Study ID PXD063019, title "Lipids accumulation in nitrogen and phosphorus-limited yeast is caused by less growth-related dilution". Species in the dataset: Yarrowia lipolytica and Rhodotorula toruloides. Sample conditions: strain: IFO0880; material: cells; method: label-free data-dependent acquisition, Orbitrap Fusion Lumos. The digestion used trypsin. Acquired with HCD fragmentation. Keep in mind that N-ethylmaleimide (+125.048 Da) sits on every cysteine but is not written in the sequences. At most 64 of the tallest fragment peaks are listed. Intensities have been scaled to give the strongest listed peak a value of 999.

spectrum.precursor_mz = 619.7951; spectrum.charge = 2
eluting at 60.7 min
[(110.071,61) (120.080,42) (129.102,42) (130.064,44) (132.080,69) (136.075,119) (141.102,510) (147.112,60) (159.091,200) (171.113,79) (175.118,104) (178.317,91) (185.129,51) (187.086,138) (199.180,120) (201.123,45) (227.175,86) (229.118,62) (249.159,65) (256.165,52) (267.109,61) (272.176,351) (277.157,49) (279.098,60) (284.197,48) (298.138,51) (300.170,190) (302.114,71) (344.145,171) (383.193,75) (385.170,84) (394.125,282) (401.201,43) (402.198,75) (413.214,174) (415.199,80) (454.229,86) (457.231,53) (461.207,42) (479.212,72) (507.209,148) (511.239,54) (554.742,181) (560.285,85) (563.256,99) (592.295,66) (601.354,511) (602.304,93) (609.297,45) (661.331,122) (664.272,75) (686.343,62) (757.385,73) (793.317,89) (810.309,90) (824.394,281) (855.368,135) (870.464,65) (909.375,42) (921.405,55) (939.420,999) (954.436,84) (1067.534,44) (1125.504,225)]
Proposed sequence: LWDYTFHEK
How sure: 99%
Elemental formula: C60H79N13O16; Calculated monoisotopic mass: 1237.5768 Da; Error: -0.9 ppm; Intensity explained: 46%; Bond coverage: 7 of 8; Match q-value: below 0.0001; Protein: Actin-related protein 2 (FGENESH: predicted gene_11.37, A0A0K3CMH8); Taxon: Rhodotorula toruloides; Measured neutral mass: 1237.576 Da; Cleavage: one end was not made by the enzyme; Residues the ladder does not order: H7-E8
Identified fragments: 110.071 imm H | 120.080 imm F | 129.102 y1-H2O | 136.075 imm Y | 147.112 y1 | 159.091 imm W | 267.109 int HE | 272.176 a2 | 279.098 int DY | 300.170 b2 | 302.114 int WD | 413.214 y3 | 415.199 b3 | 461.207 y7-H2O^2+ | 554.742 y8-NH3^2+ | 560.285 y4 | 563.256 y8^2+ | 661.331 y5 | 824.394 y6 | 921.405 y7-H2O | 939.420 y7 | 1125.504 y8